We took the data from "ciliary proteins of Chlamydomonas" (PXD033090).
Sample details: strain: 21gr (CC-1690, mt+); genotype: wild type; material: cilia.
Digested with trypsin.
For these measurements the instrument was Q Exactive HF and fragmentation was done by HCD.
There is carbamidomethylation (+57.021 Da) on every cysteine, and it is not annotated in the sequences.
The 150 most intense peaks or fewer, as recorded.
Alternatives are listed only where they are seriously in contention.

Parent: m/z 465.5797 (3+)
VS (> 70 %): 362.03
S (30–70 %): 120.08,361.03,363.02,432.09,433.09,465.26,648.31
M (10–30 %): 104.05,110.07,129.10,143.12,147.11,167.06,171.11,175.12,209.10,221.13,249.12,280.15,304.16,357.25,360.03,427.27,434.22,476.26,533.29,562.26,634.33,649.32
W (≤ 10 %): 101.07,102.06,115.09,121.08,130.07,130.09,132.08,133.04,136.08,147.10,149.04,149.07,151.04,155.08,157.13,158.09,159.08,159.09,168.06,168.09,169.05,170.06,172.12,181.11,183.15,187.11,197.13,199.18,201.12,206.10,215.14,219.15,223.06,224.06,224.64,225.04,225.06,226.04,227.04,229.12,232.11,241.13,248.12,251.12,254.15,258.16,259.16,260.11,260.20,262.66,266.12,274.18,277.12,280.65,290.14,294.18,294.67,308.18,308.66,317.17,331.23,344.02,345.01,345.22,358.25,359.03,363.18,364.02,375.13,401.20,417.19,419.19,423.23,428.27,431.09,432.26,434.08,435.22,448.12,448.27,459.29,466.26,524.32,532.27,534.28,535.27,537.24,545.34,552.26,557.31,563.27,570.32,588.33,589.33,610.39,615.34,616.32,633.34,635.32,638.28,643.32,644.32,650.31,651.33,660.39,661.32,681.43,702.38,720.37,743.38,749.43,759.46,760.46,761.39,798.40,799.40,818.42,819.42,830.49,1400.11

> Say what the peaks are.
175.12,y1
274.18,y2
434.22,y3
533.29,y4
648.31,y5
761.39,y6
818.42,y7
209.10,b2
266.12,b3
363.18,b4
476.26,b5
634.33,b7
158.09,y1-NH3
417.19,y3-NH3
743.38,y6-H2O
401.20,y7-NH3++
248.12,b3-H2O
280.15,b6-H2O++
616.32,b7-H2O
308.66,b7-H2O++
552.26,b11-H2O++
181.11,a2
448.27,a5
375.13,int(DVC)
110.07,immonium H
133.04,immonium C(cam)
280.65,b6-H2O++ M+1
435.22,y3 M+1
649.32,y5 M+1
650.31,y5 M+2
819.42,y7 M+1

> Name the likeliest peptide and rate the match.
HAGPITGLDVCVR (confidence 0.99)

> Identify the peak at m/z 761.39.
m/z 761.39, ion y6, the last 6 residues (LDVCVR), charge 1+.

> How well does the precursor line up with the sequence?
Theory gives m/z 465.5785; the error is then +2.6 ppm.